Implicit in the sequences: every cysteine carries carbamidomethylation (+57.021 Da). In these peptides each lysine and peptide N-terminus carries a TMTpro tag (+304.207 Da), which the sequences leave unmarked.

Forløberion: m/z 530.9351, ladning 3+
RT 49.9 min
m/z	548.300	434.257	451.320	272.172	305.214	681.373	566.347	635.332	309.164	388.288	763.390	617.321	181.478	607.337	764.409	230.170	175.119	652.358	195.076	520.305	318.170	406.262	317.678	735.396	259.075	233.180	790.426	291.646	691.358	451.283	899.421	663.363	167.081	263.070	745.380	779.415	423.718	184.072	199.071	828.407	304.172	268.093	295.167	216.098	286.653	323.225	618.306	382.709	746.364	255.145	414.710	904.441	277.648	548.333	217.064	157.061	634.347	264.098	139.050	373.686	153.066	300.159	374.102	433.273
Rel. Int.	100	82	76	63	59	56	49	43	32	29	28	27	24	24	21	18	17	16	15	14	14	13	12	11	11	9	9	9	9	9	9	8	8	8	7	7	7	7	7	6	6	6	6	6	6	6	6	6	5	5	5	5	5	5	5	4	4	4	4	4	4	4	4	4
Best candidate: ENSQM[Oxidation]DDK
Estimated confidence: secure
PTMs: oxidation on M5
Calculated mass: 1589.7852 Da
Matched intensity: 61%
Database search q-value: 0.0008
Protein's organism: Mus musculus
Order taken from the database: none
Matched peaks: 216.098 (int. SQ) | 263.070 (int. M[Oxidation]D) | 305.214 (cleaved tag) | 382.709 (y4-CH4SO++) | 406.262 (a1) | 414.710 (y4++) | 434.257 (b1) | 451.320 (y1) | 520.305 (a2) | 548.300 (b2) | 548.333 (y2-H2O) | 566.347 (y2) | 607.337 (a3) | 617.321 (b3-H2O) | 618.306 (b3-NH3) | 635.332 (b3) | 663.363 (y3-H2O) | 681.373 (y3) | 735.396 (a4) | 745.380 (b4-H2O) | 746.364 (b4-NH3) | 763.390 (b4) | 764.409 (y4-CH4SO) | 828.407 (y4)

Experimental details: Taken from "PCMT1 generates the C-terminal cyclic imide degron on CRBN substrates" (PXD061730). The study covers Homo sapiens and Mus musculus. Conditions of this sample: run type: fraction series; material: hippocampus; tmt channels: wild type and Crbn knockout mice (4 each); fraction: 4. The peptides result from digestion with trypsin. Instrument = Orbitrap Eclipse; fragmentation = HCD.